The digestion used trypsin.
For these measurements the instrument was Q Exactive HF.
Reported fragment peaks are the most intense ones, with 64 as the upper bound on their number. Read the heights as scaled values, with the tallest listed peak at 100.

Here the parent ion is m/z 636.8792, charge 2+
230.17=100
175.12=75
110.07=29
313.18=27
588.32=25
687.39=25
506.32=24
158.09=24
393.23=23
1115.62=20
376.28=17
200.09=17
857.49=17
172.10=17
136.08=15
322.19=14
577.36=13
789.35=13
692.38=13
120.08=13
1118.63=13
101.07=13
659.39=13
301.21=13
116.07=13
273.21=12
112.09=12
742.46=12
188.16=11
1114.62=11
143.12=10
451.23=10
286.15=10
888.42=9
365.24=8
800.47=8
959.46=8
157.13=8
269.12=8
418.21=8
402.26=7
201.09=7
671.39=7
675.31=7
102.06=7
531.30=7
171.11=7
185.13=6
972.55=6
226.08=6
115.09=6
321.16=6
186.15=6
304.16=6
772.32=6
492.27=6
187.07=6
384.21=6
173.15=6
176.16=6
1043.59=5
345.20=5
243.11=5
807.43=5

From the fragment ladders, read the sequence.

The 2+ precursor ion, m/z 636.8792, has neutral mass 1271.744 Da.

With water plus a proton (19.018) as the starting point, the y ladder from the C-terminus reads:
y1 175.12: +156.10 = R
y ion 742.46: +567.34 = an unresolved gap
y ion 972.55: +230.09 = a gap consistent with E + T, or M + V
What remains between the final y ion and the whole peptide (MH+)? 300.20 = A with the terminal +229.16

For the b series, read from the N-terminus and start from a proton (1.007):
b1 301.21: +300.20 = A with the terminal +229.16
b2 402.26: +101.05 = T
b3 531.30: +129.04 = E
b4 588.32: +57.02 = G
b5 687.39: +99.07 = V
b6 800.47: +113.08 = L/I
b7 857.49: +57.02 = G
Beyond the last b ion, up to the whole peptide (MH+, less water): 397.25 = an unresolved gap

The complement of y 175.12 lies 241.15 from b 857.49: a gap consistent with L/I + Q

Partial sequence: [+229.1629]-ATEGVLG[gap 241.15]R. Any L could be I.

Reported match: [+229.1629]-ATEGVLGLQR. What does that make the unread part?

LQ weighs 241.143, for the gap of 241.15.
Calculated mass 1271.740 Da; observed 1271.744 Da.

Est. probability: 0.99
Ions assigned: {"230.17": "whole tag", "175.12": "y1", "588.32": "b4", "687.39": "b5", "158.09": "y1-NH3", "857.49": "b7", "101.07": "immonium Q", "659.39": "a5", "301.21": "b1", "273.21": "a1", "112.09": "immonium R-NH3", "742.46": "y7", "286.15": "y2-NH3", "800.47": "b6", "402.26": "b2", "102.06": "immonium E", "531.30": "b3", "972.55": "y9"}